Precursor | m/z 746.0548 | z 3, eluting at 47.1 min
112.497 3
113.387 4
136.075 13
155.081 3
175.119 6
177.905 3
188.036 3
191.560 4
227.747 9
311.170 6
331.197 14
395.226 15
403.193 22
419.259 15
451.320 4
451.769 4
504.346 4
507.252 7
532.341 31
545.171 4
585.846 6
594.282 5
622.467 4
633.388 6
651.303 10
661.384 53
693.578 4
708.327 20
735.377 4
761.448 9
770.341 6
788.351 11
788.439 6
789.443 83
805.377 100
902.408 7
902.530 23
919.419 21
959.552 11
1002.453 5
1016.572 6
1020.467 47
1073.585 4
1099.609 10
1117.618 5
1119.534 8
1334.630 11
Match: (tmtpro)-NLEQLGGTVTNPGGSGTSSR
Assignment confidence: firm, 99%
Calculated monoisotopic mass: 2235.1416 Da
Error: +0.4 ppm
Cleavages seen: 16 of 19
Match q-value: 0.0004
Protein: Syntaxin-binding protein 2 (STXBP2, Q15833)
Position in protein: 440-459
Species: Homo sapiens
Order not shown by the fragments: G16-S19
Fragment assignments: 155.081 [int(PG)], 175.119 [y1], 403.193 [y9++], 419.259 [b1], 504.346 [a2], 507.252 [y5], 532.341 [b2], 594.282 [y6], 633.388 [a3], 651.303 [y7], 661.384 [b3], 708.327 [y8], 761.448 [a4], 788.351 [y9-NH3], 789.443 [b4], 805.377 [y9], 902.408 [y10-NH3], 902.530 [b5], 919.419 [y10], 959.552 [b6], 1002.453 [y11-H2O], 1016.572 [b7], 1020.467 [y11], 1099.609 [b8-H2O], 1117.618 [b8], 1119.534 [y12], 1334.630 [y15]

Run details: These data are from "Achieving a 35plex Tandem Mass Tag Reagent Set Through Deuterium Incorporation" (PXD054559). The analysed material came from Homo sapiens. Enzymatic digestion was performed using trypsin. Ion dissociation was performed by HCD.